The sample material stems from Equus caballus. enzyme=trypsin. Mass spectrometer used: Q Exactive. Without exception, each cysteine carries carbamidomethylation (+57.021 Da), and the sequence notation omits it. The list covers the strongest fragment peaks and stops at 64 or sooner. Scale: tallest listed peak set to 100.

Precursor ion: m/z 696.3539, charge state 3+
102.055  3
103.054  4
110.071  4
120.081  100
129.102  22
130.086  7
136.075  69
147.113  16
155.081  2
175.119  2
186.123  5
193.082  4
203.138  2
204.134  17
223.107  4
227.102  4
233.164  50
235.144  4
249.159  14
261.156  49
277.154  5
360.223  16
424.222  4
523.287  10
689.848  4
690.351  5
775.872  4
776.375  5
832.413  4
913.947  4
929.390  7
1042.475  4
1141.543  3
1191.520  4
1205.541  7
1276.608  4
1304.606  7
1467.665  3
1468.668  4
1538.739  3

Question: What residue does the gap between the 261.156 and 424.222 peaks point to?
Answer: The two peaks differ by 163.066; this matches tyrosine (Y), residue mass 163.063.

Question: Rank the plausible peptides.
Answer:
1) FLYLGDDRNIEEVYVGGK (99%)

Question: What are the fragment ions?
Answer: 147.113 [y1 +K], 204.134 [y2 +G], 360.223 [y4 +VG], 523.287 [y5 +Y], 689.848 [y12++], 775.872 [y14++ +GD], 832.413 [y15++ +L], 261.156 [b2 +FL], 424.222 [b3 +Y], 913.947 [b15++], 129.102 [y1-H2O], 130.086 [y1-NH3], 186.123 [y2-H2O], 233.164 [a2], 690.351 [precursor-H2O+++], 249.159 [internal LY-CO], 277.154 [internal LY], 102.055 [immonium E], 120.081 [immonium F], 136.075 [immonium Y], 776.375 [y14++ 13C]